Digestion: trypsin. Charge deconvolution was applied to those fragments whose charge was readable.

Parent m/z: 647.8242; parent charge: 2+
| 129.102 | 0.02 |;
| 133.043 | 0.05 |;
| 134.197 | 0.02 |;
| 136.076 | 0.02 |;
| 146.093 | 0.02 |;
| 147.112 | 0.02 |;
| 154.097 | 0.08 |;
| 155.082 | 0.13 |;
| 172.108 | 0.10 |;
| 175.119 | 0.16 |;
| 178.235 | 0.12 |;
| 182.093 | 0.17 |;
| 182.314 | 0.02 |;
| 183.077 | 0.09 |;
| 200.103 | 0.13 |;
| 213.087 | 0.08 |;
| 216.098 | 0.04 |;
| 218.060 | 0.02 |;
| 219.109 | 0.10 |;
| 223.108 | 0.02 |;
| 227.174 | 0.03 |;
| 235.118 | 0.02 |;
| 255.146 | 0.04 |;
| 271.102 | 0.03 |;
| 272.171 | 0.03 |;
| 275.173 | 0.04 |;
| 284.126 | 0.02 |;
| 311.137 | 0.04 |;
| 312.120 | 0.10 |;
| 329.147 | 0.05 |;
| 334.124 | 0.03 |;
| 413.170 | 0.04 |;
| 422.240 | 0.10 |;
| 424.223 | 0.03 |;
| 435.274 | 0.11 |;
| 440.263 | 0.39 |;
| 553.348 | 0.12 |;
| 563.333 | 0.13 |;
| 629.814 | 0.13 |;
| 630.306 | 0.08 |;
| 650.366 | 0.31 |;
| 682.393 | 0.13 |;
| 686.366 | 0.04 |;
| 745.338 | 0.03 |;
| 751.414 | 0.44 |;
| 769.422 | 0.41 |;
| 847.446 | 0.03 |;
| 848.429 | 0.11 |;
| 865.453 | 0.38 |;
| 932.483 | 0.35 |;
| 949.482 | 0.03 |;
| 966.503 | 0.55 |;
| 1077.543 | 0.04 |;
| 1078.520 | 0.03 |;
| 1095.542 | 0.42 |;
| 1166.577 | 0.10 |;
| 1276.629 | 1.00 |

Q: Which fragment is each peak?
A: {"y1": 175.119, "y3": 435.274, "y4": 563.333, "y5": 650.366, "y6": 751.414, "y7": 865.453, "y8": 966.503, "y9": 1095.542, "y10": 1166.577, "b2": 200.103, "b3": 329.147, "y7-H2O": 847.446, "y7-NH3": 848.429, "y7-H2O++": 424.223, "y8-NH3": 949.482, "y9-H2O": 1077.543, "y9-NH3": 1078.520, "b2-H2O": 182.093, "b2-NH3": 183.077, "b3-H2O": 311.137, "b3-NH3": 312.120, "b4-NH3": 413.170, "a2": 172.108, "int TN": 216.098}

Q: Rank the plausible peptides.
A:
#1 QAETNTSQFLR (99%)

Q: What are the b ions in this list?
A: b2 and b3.

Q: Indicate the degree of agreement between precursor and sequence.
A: Calculated m/z 647.8229 implies an error of +1.9 ppm.